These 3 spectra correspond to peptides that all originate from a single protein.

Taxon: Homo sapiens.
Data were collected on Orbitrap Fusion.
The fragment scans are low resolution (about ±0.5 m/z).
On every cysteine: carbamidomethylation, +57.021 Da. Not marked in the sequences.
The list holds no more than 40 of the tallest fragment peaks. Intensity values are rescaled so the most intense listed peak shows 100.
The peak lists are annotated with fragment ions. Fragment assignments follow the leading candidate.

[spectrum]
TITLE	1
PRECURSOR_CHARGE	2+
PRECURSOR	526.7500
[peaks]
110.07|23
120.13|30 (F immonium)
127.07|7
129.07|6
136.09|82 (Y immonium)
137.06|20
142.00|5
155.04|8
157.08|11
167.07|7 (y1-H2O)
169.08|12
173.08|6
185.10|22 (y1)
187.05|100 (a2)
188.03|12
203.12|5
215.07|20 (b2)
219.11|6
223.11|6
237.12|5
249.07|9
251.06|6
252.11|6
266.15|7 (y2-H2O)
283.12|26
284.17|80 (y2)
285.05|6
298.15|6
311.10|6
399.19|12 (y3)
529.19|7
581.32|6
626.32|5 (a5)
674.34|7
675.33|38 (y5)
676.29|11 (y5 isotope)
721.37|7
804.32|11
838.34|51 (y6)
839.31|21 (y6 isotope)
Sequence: DVYFEDVR(+10.01), probability 99%

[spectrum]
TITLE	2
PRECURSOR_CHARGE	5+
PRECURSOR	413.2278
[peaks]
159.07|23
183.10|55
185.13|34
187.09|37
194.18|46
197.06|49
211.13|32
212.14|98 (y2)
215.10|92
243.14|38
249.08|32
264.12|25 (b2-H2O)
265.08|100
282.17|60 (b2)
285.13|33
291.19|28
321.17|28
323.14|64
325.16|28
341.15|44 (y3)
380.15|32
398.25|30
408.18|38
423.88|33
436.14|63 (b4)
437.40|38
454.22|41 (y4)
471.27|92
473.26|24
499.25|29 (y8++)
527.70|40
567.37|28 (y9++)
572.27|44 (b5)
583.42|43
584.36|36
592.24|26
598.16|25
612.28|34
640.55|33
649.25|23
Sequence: DR(+10.01)PGK(+8.01)PLFHLEHYIEGK(+8.01), probability 99%

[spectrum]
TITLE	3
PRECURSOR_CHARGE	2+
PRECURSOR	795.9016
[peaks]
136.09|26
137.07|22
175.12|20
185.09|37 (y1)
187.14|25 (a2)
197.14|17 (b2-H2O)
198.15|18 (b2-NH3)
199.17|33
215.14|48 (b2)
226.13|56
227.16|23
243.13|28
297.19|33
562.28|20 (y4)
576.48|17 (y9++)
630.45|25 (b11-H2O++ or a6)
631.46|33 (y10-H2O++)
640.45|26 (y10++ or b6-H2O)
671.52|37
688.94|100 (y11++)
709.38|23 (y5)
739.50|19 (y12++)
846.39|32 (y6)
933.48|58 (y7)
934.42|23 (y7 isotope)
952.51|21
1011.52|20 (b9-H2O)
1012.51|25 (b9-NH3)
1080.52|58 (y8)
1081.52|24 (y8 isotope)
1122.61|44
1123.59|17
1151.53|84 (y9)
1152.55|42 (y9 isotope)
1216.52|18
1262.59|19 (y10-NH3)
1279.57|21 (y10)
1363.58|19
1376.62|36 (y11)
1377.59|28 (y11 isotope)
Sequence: LTPQAFSHFTFER(+10.01), probability 99%

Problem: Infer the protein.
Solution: Eukaryotic elongation factor 2 kinase (EEF2K, O00418).

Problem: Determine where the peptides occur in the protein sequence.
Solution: DVYFEDVR (179-186), DRPGKPLFHLEHYIEGK (219-235), LTPQAFSHFTFER (253-265).

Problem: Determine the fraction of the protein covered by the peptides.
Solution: 5% of the sequence (38 out of 725 residues).